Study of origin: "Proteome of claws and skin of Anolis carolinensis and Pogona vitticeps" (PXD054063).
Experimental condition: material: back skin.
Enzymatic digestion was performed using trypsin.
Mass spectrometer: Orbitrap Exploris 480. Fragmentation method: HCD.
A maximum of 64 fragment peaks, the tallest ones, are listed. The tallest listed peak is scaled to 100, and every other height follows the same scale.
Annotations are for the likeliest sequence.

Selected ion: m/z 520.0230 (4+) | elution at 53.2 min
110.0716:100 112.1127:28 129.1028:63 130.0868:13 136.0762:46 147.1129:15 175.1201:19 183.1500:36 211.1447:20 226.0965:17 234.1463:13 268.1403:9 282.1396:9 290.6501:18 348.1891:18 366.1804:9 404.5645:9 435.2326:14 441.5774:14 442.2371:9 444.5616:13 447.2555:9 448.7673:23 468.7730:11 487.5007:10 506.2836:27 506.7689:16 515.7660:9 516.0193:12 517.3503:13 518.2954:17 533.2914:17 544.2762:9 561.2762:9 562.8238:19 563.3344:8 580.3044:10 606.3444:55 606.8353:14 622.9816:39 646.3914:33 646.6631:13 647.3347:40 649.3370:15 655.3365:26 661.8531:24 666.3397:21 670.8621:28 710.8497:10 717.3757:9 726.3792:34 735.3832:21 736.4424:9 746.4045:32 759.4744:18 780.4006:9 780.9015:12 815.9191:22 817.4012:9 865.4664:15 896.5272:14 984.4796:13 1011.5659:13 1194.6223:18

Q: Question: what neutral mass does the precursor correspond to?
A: 2076.063 Da = 4 × (m/z − 1.00728).

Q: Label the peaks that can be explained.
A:
ion	m/z
imm. H	110.0716
imm. Y	136.0762
y1	175.1201
int(LDH)	366.1804
y10 3+	404.5645
y7 2+	448.7673
y8 2+	506.2836
parent-NH3 4+	515.7660
parent-NH3 4+ 13C	516.0193
y4	517.3503
y9 2+	562.8238
y10 2+	606.3444
y5	646.3914
y16 3+	649.3370
y11-H2O 2+	661.8531
y11 2+	670.8621
y12-H2O 2+	726.3792
y12 2+	735.3832
y6	759.4744
y7	896.5272
y8	1011.5659

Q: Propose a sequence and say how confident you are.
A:
#1 MKNAYEESLDHLETLKR 90%

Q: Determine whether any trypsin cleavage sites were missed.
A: 2, namely after K2 and K16.

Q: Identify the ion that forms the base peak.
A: The peak at m/z 110.0716 is assigned to imm. H, which represents the immonium ion of histidine.

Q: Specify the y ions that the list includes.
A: y1, y4, y5, y6, y7, y8, y9, y10, y11, y12 and y16.

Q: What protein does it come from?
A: Myosin-1B (LOC110075079, A0A6J0T6D9, Pogona vitticeps), residues 1490 to 1506 (not unique: other genes encoding it, 4).